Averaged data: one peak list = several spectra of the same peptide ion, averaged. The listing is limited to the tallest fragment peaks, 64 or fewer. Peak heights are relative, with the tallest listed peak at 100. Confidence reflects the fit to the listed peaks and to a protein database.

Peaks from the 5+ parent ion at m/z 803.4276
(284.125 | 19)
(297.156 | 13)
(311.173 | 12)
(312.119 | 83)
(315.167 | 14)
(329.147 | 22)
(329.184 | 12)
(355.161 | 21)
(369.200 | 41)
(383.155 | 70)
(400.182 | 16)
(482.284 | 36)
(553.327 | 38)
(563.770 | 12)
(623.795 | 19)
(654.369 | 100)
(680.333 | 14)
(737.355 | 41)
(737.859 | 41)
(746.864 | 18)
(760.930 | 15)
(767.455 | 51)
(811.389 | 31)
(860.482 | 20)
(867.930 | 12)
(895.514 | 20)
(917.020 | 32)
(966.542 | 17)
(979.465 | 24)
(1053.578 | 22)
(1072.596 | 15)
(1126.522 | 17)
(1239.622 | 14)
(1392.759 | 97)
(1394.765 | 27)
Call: QEAALGAGAAHSEALN[+0.9840]FIVN[+0.9840]TILAQKPELSAQLTAIGHR
Match probability: 0.90
Modifications: deamidation on N16 and deamidation on N20; Calculated mass: 4012.1018 Da; Bond coverage: 15 of 38
Annotation: 312.119 [b3-NH3]; 329.147 [b3]; 369.200 [y3]; 383.155 [b4-NH3]; 400.182 [b4]; 482.284 [y4]; 553.327 [y5]; 623.795 [b14-H2O^2]; 654.369 [y6]; 680.333 [b8-H2O]; 737.859 [b16-H2O^2]; 746.864 [b16^2]; 760.930 [y14^2]; 767.455 [y7]; 811.389 [b17-H2O^2]; 860.482 [y16^2]; 867.930 [b18-H2O^2]; 895.514 [y8]; 917.020 [y17^2]; 966.542 [y9]; 1053.578 [y10]; 1072.596 [y20-H2O^2]; 1392.759 [y13]

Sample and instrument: The sample under study is from Escherichia coli. The fragmentation method was HCD.